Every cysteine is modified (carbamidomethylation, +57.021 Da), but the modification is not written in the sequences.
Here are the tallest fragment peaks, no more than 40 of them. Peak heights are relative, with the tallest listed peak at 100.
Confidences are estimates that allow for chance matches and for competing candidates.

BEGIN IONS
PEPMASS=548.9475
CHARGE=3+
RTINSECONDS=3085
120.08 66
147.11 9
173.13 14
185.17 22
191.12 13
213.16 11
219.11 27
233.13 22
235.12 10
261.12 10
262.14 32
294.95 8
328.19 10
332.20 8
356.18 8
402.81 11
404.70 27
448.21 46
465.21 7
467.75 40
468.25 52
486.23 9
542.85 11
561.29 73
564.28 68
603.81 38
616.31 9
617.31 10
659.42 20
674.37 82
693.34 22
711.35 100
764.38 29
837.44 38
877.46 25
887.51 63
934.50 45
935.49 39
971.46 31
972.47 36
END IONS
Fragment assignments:
  147.11 y1 +K
  262.14 y2 +D
  448.21 y4 +AD
  561.29 y5 +L
  674.37 y6 +I
  837.44 y7 +Y
  934.50 y8 +P
  467.75 y8^2
  235.12 b2 +PH
  465.21 b4 +TE
  564.28 b5 +V
  711.35 b6 +F
  356.18 b6^2
  404.70 b7^2 +P
  971.46 b8 +Y
  486.23 b8^2
  693.34 b6-H2O
  233.13 internal PY-CO
  261.12 internal PY
  120.08 imm F
  972.47 b8 isotope
Candidate: PHTEVFPYILADDK, probability 99%
Bonds covered: 10 of 13; From protein: Protein kinase C-binding protein NELL2 (NELL2, Q99435); Taxon: Homo sapiens; Measured neutral mass: 1643.821 Da

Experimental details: The sample was obtained from Homo sapiens. Digested with trypsin. Fragmentation used: HCD.